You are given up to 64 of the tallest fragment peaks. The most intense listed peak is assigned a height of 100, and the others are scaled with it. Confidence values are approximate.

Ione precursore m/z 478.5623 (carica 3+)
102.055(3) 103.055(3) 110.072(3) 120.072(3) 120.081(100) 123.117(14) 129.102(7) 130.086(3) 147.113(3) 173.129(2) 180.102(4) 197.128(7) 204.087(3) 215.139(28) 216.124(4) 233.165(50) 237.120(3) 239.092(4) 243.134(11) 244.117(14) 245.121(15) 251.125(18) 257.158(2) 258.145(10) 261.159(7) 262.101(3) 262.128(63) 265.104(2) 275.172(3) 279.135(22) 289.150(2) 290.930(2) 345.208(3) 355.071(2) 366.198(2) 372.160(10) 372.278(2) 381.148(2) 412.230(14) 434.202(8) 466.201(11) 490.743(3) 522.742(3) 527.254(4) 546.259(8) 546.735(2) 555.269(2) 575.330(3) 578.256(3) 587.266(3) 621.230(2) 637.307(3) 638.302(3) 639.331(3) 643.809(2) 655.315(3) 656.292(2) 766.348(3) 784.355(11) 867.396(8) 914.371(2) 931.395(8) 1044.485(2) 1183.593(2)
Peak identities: {"imm E": 102.055, "imm H": 110.072, "imm F": 120.081, "y1-H2O": 129.102, "y1-NH3": 130.086, "y1": 147.113, "internal-IE-CO": 215.139, "a2": 233.165, "internal-IE": 243.134, "y2-H2O": 257.158, "y2-NH3": 258.145, "b2": 261.159, "y2": 275.172, "y3": 412.230, "y7-CH4SO 2+": 434.202, "y7 2+": 466.201, "y8-CH4SO 2+": 490.743, "y8 2+": 522.742, "y4": 527.254, "y9-CH4SO 2+": 555.269, "y9-H2O 2+": 578.256, "y9 2+": 587.266, "y5-H2O": 637.307, "y10 2+": 643.809, "y5": 655.315, "y6-H2O": 766.348, "y6": 784.355, "y7-CH4SO": 867.396, "y7-NH3": 914.371, "y7": 931.395, "y8": 1044.485}
Peptide call: FIEIM(ox)EQDHQK
ID confidence: confident
Mass error: -0.4 ppm | Intensity explained: 58% | Organism: Clostridioides difficile | Precursor neutral mass: 1432.665 Da | Stretches of unproven order: none

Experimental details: The sample originates from Clostridioides difficile 630. The study follows the proteome of Clostridioides difficile 630Δerm adapting to a sublethal dose of the antimicrobial peptide nisin. Cultures in three biological replicates were sampled before treatment and 90 and 180 min after nisin addition. Cytosolic and membrane-enriched fractions were analysed separately by gel-based LC-MS/MS. Sonication lysis, membrane enrichment by ultracentrifugation with high-salt/carbonate washes, cytosolic supernatant; SDS-PAGE, lanes cut into slices, in-gel trypsin digestion; nanoLC C18 80 min gradient; cytosol on LTQ Orbitrap XL top5, membrane on Q Exactive top10. The sample: strain: 630Δerm; genotype: wild type; material: cells; medium: brain heart infusion; treatment: none (control, before nisin); time: 0 min; extract: membrane fraction; method: Q Exactive, top10 DDA. Peptides were produced with trypsin as the protease. MS2 fragmentation method: HCD.